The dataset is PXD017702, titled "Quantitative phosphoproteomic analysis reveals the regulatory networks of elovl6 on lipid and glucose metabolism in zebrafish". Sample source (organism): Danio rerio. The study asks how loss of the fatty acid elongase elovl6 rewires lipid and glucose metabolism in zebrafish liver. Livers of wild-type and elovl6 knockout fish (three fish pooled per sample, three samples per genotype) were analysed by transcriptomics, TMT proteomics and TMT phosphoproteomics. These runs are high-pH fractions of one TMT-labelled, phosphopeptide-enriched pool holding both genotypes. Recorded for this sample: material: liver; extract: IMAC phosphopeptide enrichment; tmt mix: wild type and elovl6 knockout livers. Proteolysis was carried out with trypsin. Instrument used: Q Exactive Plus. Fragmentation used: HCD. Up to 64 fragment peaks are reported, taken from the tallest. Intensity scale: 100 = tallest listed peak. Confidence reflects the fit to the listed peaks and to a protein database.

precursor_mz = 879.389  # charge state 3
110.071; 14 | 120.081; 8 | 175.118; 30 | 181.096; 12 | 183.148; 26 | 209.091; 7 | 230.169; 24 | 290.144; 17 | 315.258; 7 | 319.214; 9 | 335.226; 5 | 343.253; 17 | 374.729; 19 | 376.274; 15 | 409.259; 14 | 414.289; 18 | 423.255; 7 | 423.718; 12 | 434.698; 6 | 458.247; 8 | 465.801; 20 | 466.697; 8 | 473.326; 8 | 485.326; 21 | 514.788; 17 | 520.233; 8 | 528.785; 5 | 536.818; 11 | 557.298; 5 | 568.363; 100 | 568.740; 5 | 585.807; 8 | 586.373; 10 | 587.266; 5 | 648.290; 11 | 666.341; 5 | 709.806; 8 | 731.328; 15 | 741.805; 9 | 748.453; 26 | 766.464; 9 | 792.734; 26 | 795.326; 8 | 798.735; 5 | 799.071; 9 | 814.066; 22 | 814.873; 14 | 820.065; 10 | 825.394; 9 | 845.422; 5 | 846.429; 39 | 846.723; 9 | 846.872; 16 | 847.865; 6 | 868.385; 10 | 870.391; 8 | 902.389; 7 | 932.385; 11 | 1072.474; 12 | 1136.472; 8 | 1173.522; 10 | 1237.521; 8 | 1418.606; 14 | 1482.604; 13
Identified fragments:
mz,ion
175.118,y1 +R
290.144,y2 +D
520.233,y4 +TE
648.290,y5 +Q
795.326,y6 +M(+15.99)
932.385,y7 +H
466.697,y7++
1136.472,y9 +GF
568.740,y9++
1237.521,y10 +T
1482.604,y13 +GGM
741.805,y13++
846.872,y15++ +PI
343.253,b1 +(+229.16)-L
414.289,b2 +A
485.326,b3 +A
666.341,b4 +T(+79.97)
731.328,y6-CH4SO
868.385,y7-CH4SO
434.698,y7-CH4SO++
1072.474,y9-CH4SO
1173.522,y10-CH4SO
1418.606,y13-CH4SO
709.806,y13-CH4SO++
814.873,y15-CH4SO++
568.363,b4-H3PO4
846.429,b6-H3PO4
315.258,a1
846.723,prec-H3PO4+++
110.071,imm(H)
120.081,imm(F)
230.169,tag ion
Putative IDs:
- (+229.16)-LAAT(+79.97)PT(+79.97)PIGGMTGFHM(+15.99)QTEDR (very high)
PTMs: a TMT 6/10/11-plex tag on the N-terminus, phosphorylation on T4, phosphorylation on T6 and oxidation on M16; Formula: C103[13C]4H173N28[15N]O40P2S2; Monoisotopic mass: 2635.1416 Da; Cleavages seen: 14 of 20; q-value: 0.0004; Precursor neutral mass: 2635.145 Da; Order not shown by the fragments: P5-T6, P7-I8, G9-M11, G13-F14, T18-E19